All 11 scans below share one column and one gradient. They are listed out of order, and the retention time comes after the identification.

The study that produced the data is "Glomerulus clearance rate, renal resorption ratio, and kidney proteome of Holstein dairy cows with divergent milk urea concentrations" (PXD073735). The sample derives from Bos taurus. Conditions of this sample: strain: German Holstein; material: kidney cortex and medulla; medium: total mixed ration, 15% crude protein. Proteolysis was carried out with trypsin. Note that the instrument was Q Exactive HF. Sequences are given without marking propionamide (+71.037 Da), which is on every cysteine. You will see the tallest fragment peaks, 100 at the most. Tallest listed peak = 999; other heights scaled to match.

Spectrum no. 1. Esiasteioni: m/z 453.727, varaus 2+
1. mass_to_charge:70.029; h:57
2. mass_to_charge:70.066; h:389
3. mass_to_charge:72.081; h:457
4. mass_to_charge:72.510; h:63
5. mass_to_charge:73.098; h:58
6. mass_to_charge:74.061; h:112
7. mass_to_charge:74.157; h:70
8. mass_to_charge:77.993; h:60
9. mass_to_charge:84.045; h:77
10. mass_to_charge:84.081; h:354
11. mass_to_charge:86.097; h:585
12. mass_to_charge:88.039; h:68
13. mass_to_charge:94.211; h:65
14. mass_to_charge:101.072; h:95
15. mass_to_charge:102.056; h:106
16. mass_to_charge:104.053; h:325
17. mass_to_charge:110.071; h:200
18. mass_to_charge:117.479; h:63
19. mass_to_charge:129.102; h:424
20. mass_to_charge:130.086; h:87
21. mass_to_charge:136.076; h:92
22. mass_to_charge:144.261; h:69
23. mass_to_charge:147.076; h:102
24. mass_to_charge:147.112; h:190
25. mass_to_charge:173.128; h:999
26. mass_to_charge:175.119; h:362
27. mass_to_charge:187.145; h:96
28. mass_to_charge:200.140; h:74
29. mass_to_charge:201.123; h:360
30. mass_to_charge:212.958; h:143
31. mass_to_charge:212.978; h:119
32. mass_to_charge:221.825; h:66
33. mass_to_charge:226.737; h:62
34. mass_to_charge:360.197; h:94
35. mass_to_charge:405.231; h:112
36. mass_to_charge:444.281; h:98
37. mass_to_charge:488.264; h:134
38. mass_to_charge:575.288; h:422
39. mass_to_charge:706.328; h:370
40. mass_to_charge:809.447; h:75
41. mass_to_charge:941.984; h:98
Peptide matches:
#1 SLMSQGQR (secure, 99%)
Ions assigned: {"y1": 175.12, "y3": 360.20, "y5": 575.29, "y6": 706.33, "b2": 201.12, "a2": 173.13, "Q-17 immonium": 84.05, "L/I immonium": 86.10, "Q immonium": 101.07, "M immonium": 104.05}
tR = 15.5 min

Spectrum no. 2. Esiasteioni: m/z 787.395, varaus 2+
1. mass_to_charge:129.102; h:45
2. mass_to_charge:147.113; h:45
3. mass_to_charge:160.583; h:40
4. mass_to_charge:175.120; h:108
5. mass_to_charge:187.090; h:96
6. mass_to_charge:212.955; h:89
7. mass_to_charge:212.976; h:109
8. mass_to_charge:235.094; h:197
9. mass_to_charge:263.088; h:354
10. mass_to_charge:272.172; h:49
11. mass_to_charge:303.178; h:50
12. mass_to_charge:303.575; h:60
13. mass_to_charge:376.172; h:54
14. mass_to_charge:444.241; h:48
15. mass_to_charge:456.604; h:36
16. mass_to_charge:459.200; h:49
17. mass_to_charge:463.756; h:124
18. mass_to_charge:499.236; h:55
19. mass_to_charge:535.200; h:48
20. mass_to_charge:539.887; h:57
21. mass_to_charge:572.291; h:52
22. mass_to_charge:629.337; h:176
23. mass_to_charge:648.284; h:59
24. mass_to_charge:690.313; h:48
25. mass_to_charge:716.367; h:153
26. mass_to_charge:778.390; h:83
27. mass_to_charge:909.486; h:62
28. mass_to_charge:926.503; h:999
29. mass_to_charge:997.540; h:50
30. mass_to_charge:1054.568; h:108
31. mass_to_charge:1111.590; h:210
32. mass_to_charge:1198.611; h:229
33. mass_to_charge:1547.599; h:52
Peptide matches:
#1 MMLSGGAPLSPQTQR (secure, 99%)
Ions assigned: {"y1": 175.12, "y2": 303.18, "y5": 629.34, "y6": 716.37, "y8": 926.50, "y8^2+": 463.76, "y9": 997.54, "y10": 1054.57, "y11": 1111.59, "y12": 1198.61, "b2": 263.09, "b3": 376.17, "b7": 648.28, "y8-17": 909.49, "a2": 235.09, "precursor-18^2+": 778.39}
tR = 46.6 min

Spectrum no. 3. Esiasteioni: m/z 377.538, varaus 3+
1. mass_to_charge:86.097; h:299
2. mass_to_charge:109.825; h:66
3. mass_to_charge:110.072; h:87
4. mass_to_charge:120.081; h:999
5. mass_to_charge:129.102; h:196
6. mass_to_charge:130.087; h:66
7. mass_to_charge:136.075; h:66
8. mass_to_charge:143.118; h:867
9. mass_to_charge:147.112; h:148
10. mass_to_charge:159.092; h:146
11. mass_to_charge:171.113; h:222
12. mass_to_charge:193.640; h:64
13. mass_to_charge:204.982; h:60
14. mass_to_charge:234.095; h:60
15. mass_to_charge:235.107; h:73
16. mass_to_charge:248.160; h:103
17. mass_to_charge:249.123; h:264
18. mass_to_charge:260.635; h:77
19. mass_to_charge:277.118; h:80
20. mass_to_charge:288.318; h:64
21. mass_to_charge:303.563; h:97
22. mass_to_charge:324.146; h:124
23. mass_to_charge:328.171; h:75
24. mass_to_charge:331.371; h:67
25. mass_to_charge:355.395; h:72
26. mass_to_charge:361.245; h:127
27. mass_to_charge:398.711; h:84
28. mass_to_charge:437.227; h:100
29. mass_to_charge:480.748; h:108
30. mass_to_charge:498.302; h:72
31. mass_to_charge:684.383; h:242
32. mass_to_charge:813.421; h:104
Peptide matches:
#1 AVFEWHITK (secure, 99%)
Ions assigned: {"y1": 147.11, "y2": 248.16, "y3": 361.25, "y4": 498.30, "y5": 684.38, "y6": 813.42, "y7^2+": 480.75, "b2": 171.11, "y1-18": 129.10, "y1-17": 130.09, "a2": 143.12, "int. FE-28": 249.12, "int. FE": 277.12, "int. WH": 324.15, "int. WHI": 437.23, "L/I immonium": 86.10, "H immonium": 110.07, "F immonium": 120.08, "W immonium": 159.09}
tR = 49.3 min

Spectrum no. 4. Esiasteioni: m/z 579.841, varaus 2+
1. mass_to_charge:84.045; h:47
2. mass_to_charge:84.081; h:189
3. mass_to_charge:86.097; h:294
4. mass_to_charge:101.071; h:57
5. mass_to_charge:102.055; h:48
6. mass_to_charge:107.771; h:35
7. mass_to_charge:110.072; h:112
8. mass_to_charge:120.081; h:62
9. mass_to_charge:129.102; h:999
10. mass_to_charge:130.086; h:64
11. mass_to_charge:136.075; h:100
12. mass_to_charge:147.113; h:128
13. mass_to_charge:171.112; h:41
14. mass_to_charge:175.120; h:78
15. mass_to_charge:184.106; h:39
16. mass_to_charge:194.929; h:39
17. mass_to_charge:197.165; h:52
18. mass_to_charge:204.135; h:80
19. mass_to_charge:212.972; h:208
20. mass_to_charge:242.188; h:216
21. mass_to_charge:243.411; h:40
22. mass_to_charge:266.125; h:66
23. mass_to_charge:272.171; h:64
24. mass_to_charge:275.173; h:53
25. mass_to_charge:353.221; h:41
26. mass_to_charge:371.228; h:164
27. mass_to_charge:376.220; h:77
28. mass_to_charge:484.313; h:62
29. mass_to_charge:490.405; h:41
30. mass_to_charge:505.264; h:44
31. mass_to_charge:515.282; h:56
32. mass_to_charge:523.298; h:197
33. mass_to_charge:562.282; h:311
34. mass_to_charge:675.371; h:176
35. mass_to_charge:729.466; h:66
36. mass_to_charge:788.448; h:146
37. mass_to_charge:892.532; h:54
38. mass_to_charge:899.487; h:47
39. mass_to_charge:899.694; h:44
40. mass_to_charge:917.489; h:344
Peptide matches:
#1 LKELIGETAGK (secure, 99%)
Ions assigned: {"y1": 147.11, "y2": 204.14, "y3": 275.17, "y4": 376.22, "y5": 505.26, "y6": 562.28, "y7": 675.37, "y8": 788.45, "y9": 917.49, "y10^2+": 523.30, "b2": 242.19, "b3": 371.23, "b4": 484.31, "y1-18": 129.10, "y1-17": 130.09, "y9-18": 899.49, "b3-18": 353.22, "int. IG": 171.11, "E-18 immonium": 84.05, "K-17 immonium": 84.08, "L/I immonium": 86.10, "E immonium": 102.06}
tR = 28.7 min

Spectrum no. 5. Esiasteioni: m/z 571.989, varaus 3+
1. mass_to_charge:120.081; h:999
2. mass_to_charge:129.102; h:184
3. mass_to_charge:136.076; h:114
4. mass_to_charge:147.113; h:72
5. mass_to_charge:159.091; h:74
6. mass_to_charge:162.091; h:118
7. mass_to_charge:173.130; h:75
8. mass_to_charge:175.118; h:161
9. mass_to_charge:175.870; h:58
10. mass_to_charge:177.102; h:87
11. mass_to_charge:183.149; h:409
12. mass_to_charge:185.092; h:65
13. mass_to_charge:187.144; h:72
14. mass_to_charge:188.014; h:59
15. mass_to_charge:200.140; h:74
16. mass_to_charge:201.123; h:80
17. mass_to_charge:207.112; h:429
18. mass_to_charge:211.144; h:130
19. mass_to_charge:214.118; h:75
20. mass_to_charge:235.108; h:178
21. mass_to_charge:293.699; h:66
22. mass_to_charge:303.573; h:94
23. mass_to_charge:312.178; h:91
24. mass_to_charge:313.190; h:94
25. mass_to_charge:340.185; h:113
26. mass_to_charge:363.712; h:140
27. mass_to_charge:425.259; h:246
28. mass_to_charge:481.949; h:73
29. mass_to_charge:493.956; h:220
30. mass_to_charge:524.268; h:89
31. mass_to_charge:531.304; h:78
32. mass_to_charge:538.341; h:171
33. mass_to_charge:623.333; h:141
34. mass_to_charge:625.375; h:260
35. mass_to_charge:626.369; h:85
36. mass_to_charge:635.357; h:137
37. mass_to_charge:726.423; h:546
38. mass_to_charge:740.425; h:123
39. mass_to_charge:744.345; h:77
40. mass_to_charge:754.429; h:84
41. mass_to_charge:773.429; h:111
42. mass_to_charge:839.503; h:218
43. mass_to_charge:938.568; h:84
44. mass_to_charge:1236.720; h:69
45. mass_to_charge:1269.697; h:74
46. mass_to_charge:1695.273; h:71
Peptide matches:
#1 FSPIETTVLTSILHR (secure, 99%)
Ions assigned: {"y1": 175.12, "y2": 312.18, "y3": 425.26, "y4": 538.34, "y5": 625.38, "y5^2+": 313.19, "y6": 726.42, "y6^2+": 363.71, "y7": 839.50, "y8": 938.57, "y11": 1269.70, "y11^2+": 635.36, "y13^2+": 740.43, "y13^3+": 493.96, "b2": 235.11, "a2": 207.11, "int. PI-28": 183.15, "int. SP": 185.09, "int. TV": 201.12, "int. PI": 211.14, "int. PIE": 340.19, "F immonium": 120.08}
tR = 78.4 min

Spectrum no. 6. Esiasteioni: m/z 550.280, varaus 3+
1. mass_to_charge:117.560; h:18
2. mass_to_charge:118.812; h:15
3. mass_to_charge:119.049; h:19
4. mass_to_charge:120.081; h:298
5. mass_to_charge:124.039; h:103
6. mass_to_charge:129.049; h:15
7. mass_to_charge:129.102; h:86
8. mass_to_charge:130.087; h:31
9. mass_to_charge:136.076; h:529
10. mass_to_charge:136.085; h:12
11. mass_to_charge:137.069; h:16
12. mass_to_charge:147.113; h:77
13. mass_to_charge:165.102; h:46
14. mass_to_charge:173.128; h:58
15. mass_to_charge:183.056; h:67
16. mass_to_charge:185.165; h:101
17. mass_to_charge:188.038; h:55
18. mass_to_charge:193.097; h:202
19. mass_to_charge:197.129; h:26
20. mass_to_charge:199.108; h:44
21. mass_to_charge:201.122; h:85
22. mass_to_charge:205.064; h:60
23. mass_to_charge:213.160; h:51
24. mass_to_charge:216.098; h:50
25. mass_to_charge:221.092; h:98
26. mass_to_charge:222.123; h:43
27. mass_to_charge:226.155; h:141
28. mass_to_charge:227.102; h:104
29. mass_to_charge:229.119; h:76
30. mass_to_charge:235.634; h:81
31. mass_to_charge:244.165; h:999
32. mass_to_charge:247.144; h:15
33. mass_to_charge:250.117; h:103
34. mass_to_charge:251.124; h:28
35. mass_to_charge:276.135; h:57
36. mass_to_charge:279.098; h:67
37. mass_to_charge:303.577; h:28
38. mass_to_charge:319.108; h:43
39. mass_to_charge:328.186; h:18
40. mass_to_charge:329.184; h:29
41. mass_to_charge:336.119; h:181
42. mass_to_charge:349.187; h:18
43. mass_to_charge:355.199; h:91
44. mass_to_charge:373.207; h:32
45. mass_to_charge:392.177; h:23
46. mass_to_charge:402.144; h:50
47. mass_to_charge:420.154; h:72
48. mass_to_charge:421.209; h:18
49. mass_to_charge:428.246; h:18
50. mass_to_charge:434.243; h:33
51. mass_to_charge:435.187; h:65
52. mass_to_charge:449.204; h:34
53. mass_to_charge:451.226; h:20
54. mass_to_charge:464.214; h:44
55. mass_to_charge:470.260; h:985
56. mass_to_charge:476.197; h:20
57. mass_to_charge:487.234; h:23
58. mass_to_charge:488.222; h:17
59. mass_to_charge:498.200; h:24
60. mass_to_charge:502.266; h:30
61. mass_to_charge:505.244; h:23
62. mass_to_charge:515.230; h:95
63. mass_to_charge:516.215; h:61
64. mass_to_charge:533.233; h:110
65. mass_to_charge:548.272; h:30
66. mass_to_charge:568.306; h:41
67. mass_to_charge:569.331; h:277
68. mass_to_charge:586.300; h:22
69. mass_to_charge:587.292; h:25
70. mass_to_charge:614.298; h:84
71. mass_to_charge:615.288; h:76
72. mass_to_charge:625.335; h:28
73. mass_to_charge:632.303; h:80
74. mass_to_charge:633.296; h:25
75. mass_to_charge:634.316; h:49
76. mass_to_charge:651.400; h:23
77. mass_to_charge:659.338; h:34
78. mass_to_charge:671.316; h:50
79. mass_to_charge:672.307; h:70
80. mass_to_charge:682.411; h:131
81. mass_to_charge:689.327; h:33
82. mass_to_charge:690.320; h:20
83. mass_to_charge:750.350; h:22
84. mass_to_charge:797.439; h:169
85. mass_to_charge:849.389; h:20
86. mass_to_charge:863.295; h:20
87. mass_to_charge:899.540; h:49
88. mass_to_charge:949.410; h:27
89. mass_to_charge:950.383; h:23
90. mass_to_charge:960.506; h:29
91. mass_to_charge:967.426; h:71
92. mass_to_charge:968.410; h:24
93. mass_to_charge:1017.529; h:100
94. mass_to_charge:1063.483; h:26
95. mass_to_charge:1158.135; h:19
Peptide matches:
#1 GM(ox)NTLVGYDLVPEPK (secure, 99%)
Ions assigned: {"y1": 147.11, "y2": 244.17, "y3": 373.21, "y4": 470.26, "y4^2+": 235.63, "y5": 569.33, "y6": 682.41, "y7": 797.44, "y8": 960.51, "y9": 1017.53, "b2": 205.06, "b3": 319.11, "b4": 420.15, "b5": 533.23, "b6": 632.30, "b7": 689.33, "b9": 967.43, "y1-18": 129.10, "y1-17": 130.09, "y2-18": 226.16, "y3-18": 355.20, "b4-18": 402.14, "b5-18": 515.23, "b5-17": 516.22, "b6-64": 568.31, "b6-18": 614.30, "b6-17": 615.29, "b7-18": 671.32, "b7-17": 672.31, "b9-18": 949.41, "b9-17": 950.38, "b10-17": 1063.48, "a5": 505.24, "int. LV-28": 185.17, "int. GY-28": 193.10, "int. VP": 197.13, "int. PE-28": 199.11, "int. DL-28": 201.12, "int. LV": 213.16, "int. NT": 216.10, "int. GY": 221.09, "int. PE": 227.10, "int. DL": 229.12, "int. YD": 279.10, "int. DLV": 328.19, "int. NTL": 329.18, "int. GYD": 336.12, "int. VGYD": 435.19, "int. GYDL": 449.20, "Y immonium": 136.08}
tR = 61.6 min

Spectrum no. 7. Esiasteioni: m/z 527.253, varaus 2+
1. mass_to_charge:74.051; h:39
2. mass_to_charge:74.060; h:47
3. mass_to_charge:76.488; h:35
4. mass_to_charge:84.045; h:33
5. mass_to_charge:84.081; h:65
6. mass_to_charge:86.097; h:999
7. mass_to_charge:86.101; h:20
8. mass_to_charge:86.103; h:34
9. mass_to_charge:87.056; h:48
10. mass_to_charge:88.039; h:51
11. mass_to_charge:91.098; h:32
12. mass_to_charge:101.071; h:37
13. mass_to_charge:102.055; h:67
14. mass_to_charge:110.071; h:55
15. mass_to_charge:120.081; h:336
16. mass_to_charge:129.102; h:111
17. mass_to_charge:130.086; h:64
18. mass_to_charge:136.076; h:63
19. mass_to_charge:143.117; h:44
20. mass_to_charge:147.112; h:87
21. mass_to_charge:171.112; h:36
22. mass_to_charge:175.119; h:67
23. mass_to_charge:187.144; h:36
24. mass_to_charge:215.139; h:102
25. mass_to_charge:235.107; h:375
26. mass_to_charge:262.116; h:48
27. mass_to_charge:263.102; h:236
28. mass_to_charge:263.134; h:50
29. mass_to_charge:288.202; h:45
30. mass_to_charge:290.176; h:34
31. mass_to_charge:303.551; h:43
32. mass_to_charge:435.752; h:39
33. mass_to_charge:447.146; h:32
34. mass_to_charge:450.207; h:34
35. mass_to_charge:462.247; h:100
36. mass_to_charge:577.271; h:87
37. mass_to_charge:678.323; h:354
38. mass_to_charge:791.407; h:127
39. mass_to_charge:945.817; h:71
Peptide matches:
#1 DFITDICR (secure, 98%)
Ions assigned: {"y1": 175.12, "y3": 462.25, "y4": 577.27, "y5": 678.32, "y6": 791.41, "b2": 263.10, "a1": 88.04, "a2": 235.11, "int. IT-28": 187.14, "int. IT": 215.14, "T immonium": 74.06, "L/I immonium": 86.10, "F immonium": 120.08}
tR = 61.1 min

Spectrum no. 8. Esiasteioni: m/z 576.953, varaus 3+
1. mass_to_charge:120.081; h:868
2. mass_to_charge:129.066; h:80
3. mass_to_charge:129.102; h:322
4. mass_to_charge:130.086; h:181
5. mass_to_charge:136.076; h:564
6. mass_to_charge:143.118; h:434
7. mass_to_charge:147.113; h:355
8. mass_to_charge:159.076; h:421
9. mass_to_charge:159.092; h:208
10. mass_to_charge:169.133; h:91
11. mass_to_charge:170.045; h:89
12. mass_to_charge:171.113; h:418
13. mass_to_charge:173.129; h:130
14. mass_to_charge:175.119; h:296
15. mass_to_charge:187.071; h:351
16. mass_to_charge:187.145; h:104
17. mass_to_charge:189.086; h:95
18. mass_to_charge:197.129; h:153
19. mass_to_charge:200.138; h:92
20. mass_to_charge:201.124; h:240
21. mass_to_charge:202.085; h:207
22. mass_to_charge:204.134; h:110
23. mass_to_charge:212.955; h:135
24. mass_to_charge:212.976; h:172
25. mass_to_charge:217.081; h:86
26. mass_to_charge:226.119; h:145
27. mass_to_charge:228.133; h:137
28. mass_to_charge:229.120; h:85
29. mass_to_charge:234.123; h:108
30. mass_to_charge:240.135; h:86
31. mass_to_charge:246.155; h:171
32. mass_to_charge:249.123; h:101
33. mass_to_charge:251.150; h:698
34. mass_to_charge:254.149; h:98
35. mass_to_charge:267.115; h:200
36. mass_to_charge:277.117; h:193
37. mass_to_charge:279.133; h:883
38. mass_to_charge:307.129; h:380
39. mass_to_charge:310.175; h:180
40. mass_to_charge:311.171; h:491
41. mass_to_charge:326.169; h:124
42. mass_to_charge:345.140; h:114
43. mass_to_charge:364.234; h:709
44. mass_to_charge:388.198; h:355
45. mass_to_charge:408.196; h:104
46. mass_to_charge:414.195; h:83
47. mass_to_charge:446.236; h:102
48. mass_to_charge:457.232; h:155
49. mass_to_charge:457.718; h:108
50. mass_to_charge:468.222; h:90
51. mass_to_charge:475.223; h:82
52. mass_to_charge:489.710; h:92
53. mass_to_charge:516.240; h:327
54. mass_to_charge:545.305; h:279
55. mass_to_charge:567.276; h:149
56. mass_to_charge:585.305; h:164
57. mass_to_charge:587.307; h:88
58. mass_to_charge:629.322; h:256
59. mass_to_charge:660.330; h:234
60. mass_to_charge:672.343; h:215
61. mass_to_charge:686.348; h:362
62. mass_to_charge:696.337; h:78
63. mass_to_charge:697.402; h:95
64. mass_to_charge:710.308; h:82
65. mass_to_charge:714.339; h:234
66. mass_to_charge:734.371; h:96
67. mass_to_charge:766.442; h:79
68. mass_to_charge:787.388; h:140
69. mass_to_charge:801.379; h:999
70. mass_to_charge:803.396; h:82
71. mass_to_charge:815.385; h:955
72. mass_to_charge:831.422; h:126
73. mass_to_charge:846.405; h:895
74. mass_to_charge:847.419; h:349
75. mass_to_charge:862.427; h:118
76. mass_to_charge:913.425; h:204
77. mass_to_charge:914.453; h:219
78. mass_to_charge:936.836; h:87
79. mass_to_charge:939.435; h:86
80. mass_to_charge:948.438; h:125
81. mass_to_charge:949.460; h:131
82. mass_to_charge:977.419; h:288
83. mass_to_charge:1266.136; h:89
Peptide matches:
#1 TREELGELSEQFYK (secure, 99%)
Ions assigned: {"y1": 147.11, "y2": 310.18, "y4": 585.31, "y5": 714.34, "y6": 801.38, "y7": 914.45, "b4": 516.24, "b5": 629.32, "b6": 686.35, "b7": 815.39, "b7^2+": 408.20, "y1-18": 129.10, "y1-17": 130.09, "y5-18": 696.34, "a7": 787.39, "int. SEQ": 345.14, "F immonium": 120.08, "Y immonium": 136.08}
tR = 51.7 min

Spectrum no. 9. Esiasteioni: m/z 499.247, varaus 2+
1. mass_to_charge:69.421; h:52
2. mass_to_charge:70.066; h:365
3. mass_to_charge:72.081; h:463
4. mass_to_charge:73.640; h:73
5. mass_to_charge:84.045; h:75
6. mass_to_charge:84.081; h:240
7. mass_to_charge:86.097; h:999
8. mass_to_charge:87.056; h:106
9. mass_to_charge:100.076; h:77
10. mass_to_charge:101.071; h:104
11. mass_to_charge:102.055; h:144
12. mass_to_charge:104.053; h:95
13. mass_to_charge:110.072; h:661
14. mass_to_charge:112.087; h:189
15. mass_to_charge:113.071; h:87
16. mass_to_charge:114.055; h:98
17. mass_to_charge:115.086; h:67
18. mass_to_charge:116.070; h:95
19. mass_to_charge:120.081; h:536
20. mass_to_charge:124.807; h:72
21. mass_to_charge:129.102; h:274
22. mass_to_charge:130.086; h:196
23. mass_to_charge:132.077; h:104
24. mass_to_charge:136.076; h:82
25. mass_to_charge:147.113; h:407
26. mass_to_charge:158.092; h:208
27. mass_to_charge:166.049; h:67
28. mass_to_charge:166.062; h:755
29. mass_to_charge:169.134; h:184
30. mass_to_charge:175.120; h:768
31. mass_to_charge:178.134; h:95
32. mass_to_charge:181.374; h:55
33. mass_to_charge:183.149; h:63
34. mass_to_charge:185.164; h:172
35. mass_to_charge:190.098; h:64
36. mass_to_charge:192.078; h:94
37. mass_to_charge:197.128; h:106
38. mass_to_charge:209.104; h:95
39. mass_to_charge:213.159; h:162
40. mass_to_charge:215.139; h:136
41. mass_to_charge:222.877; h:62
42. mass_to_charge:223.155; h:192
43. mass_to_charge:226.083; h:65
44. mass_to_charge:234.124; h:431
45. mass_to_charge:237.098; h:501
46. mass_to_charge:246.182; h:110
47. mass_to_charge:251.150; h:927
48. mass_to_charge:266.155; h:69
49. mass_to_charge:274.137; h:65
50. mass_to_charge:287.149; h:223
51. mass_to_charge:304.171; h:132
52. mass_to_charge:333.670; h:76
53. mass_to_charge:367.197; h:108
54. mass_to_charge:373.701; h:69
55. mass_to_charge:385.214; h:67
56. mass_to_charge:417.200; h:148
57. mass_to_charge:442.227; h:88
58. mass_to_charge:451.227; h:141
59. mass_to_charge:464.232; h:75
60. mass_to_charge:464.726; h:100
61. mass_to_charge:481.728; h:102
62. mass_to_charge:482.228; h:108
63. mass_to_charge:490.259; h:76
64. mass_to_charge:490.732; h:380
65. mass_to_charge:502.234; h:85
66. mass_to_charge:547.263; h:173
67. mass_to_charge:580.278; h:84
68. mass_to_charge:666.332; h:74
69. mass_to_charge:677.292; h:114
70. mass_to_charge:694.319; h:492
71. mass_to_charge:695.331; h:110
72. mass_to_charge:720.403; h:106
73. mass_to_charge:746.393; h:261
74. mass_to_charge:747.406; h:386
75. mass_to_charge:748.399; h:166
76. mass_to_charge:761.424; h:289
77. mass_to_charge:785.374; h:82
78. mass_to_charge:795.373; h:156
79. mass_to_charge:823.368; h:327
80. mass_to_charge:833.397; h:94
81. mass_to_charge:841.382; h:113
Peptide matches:
#1 FRNEFER (probable, 95%)
Ions assigned: {"y1": 175.12, "y3": 451.23, "y4": 580.28, "b2": 304.17, "b4": 547.26, "b4^2+": 274.14, "b5": 694.32, "b6": 823.37, "y1-17": 158.09, "y6-17": 833.40, "y6-17^2+": 417.20, "b2-17": 287.15, "b5-17": 677.29, "a5": 666.33, "a6": 795.37, "precursor-17^2+": 490.73, "E-18 immonium": 84.05, "N immonium": 87.06, "E immonium": 102.06, "R-17 immonium": 112.09, "F immonium": 120.08}
tR = 20.5 min

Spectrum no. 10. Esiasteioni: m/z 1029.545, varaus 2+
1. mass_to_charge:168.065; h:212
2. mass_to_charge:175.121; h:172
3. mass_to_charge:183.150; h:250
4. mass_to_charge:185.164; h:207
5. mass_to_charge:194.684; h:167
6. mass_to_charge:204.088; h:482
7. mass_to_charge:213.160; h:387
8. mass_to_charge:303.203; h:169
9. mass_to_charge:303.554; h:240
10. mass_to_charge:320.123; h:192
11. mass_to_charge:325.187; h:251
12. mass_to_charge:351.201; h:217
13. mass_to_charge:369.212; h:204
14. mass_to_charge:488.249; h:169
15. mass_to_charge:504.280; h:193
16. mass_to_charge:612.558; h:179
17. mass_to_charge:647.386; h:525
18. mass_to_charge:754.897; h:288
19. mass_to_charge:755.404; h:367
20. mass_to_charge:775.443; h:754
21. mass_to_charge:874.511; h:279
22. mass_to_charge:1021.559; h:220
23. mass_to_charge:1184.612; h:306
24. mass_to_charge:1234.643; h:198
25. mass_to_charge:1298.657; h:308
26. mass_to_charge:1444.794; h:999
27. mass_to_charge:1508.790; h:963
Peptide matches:
#1 VLSSYPINYM(ox)VGAPIVYR (secure, 99%)
Ions assigned: {"y1": 175.12, "y5": 647.39, "y7": 775.44, "y8": 874.51, "y9": 1021.56, "y10": 1184.61, "y11": 1298.66, "y13": 1508.79, "y13^2+": 754.90, "b2": 213.16, "y13-64": 1444.79, "b4-18": 369.21, "a2": 185.16, "int. PIN": 325.19, "int. YPIN": 488.25, "y13^2+ isotope": 755.40}
tR = 67.4 min

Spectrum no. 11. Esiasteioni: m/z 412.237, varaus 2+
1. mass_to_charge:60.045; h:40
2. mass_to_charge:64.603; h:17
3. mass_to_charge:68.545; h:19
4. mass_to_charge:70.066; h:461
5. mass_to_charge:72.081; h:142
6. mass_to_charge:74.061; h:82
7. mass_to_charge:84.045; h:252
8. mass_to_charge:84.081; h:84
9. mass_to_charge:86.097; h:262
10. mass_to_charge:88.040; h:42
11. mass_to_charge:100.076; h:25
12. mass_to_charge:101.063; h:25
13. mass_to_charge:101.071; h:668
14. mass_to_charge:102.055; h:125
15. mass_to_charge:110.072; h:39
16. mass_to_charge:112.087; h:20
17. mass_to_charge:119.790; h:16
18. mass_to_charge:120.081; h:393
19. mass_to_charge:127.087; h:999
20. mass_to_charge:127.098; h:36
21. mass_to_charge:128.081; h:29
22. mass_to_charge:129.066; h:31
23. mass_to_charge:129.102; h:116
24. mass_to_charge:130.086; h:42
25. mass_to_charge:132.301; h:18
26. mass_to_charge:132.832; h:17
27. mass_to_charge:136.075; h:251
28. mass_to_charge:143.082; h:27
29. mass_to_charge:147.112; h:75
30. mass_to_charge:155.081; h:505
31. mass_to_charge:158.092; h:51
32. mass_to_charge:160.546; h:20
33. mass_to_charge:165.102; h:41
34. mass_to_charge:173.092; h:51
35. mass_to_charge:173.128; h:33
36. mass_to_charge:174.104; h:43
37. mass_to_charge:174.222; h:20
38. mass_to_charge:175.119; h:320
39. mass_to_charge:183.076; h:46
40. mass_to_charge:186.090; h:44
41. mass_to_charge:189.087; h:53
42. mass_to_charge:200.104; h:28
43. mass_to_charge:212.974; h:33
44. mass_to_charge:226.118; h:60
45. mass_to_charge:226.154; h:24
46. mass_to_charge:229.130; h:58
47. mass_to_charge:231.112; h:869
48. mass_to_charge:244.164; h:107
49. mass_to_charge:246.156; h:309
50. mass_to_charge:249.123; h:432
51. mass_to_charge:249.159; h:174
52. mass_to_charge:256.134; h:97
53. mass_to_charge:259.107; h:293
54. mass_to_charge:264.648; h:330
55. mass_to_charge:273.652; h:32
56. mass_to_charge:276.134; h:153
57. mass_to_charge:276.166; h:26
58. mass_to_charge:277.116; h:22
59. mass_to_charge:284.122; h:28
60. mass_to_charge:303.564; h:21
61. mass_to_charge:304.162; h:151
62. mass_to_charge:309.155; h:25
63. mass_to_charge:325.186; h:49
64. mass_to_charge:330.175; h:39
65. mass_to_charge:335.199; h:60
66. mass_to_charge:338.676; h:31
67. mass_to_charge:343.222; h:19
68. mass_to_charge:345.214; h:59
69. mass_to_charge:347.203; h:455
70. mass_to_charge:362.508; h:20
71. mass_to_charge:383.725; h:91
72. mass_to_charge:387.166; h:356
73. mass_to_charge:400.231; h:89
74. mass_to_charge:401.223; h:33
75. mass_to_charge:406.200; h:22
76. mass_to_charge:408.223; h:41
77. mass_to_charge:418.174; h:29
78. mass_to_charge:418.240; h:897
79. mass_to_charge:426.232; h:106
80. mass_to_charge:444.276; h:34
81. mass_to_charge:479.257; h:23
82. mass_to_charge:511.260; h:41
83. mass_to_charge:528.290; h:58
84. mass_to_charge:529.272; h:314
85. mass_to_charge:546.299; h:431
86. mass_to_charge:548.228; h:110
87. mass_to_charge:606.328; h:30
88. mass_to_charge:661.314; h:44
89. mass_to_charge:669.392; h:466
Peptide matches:
#1 GPPQVTPK (secure, 99%)
Ions assigned: {"y1": 147.11, "y2": 244.16, "y3": 345.21, "y4": 444.28, "y6": 669.39, "y6^2+": 335.20, "y7^2+": 383.73, "b2": 155.08, "b5": 479.26, "y1-18": 129.10, "y1-17": 130.09, "y2-18": 226.15, "a2": 127.09, "int. PQV": 325.19, "int. PQVT": 426.23, "P immonium": 70.07, "V immonium": 72.08, "T immonium": 74.06, "Q-17 immonium": 84.05, "K-17 immonium": 84.08, "Q immonium": 101.07}
tR = 15.5 min